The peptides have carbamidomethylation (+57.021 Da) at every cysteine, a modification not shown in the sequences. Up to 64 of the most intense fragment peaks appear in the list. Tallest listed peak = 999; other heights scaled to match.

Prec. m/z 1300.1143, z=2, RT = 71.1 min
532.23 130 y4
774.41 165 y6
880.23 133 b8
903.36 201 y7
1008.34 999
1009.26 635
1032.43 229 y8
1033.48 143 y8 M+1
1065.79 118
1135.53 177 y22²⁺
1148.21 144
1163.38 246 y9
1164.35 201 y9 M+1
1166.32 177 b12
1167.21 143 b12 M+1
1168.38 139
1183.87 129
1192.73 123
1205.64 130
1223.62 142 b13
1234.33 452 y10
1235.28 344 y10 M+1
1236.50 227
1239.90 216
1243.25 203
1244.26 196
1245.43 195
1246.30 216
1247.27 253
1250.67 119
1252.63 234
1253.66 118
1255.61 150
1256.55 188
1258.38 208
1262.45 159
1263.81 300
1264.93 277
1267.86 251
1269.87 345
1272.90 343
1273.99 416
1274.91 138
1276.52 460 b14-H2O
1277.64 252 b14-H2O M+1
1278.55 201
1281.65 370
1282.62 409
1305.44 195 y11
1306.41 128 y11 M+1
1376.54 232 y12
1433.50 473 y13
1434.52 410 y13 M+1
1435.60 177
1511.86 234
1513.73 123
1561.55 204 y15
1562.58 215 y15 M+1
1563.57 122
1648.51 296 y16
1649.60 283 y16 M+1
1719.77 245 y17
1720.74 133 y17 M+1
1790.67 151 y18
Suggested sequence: MVVSTYQAASGAGAAAMEELEQQTR, 0.99
Explained intensity: 43%
Bonds covered: 14 of 24
Order taken from the database: M1-V3, S4-Q7, G11-A12, L20-E21, Q22-R25

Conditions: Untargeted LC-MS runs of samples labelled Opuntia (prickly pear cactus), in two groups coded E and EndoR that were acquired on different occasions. The proteins were cleaved with trypsin. Fragmented by CID. MS2 resolution: low (0.5 m/z tolerance).